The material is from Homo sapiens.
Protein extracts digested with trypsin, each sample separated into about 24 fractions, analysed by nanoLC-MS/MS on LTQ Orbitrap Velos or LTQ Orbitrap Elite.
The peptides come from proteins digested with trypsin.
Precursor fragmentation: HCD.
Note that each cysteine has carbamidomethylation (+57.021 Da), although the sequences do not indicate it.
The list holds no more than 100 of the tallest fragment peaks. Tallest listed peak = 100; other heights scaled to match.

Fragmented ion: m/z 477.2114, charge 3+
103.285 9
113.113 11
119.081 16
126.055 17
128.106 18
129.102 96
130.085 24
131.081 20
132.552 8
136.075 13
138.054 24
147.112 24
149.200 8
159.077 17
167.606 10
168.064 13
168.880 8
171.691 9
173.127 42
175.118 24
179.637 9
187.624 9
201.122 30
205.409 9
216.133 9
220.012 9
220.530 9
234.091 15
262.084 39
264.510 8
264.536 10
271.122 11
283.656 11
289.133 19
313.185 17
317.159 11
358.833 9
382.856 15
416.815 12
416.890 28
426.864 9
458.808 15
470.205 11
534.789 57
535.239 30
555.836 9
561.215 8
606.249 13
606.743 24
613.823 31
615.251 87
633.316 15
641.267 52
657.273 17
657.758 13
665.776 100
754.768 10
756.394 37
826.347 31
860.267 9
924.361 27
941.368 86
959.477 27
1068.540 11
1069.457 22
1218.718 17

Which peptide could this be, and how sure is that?
VTCKN(deam)GQGNCYK
Certainty: 98%
Lower-ranked matches: nothing close

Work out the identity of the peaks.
[(129.102, "y1-H2O"), (130.085, "y1-NH3"), (136.075, "imm Y"), (147.112, "y1"), (173.127, "a2"), (201.122, "b2"), (234.091, "internal TC-CO"), (262.084, "internal TC"), (289.133, "internal CK"), (470.205, "y3"), (535.239, "y9 2+"), (606.743, "y10-NH3 2+"), (615.251, "y10 2+"), (641.267, "y5"), (665.776, "y11 2+"), (826.347, "y7"), (941.368, "y8"), (1069.457, "y9")]

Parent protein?
Ribonuclease pancreatic (RNASE1, P07998), residues 91 to 102.